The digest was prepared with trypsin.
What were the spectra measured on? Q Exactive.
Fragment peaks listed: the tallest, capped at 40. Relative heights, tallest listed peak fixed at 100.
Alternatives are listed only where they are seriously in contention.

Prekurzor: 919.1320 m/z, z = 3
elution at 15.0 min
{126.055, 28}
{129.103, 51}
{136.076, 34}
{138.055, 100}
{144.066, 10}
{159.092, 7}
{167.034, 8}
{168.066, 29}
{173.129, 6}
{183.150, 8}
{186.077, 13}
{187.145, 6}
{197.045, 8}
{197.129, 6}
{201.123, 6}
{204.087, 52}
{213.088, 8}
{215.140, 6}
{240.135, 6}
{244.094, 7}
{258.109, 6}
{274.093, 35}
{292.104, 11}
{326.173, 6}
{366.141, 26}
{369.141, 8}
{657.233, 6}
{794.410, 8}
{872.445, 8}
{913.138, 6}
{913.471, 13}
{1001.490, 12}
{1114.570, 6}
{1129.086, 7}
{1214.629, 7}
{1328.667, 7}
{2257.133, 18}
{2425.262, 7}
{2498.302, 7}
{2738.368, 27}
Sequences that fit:
1) QEAGLGSLFYFTLDVLETGCHVLSR [fairly high, 90%]
Molecular formula: C124H191N31O38S
Calculated monoisotopic mass: 2754.3687 Da
Mass error: +2.0 ppm
Share of listed intensity explained: 21%
Bonds covered: 6 of 24
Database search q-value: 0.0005
Neutral mass: 2754.374 Da
Residues the ladder does not order: Q1-E2, A3-L5, G6-L13, D14-V15, T18-R25
Annotated peaks: Y immonium 136.076, y20 2257.133, parent-NH3³⁺ 913.471, y9 1001.490, y8 872.445, b4-NH3 369.141, y23 2498.302, y20²⁺ 1129.086, y12 1328.667, b2 258.109, y10 1114.570, parent-H2O³⁺ 913.138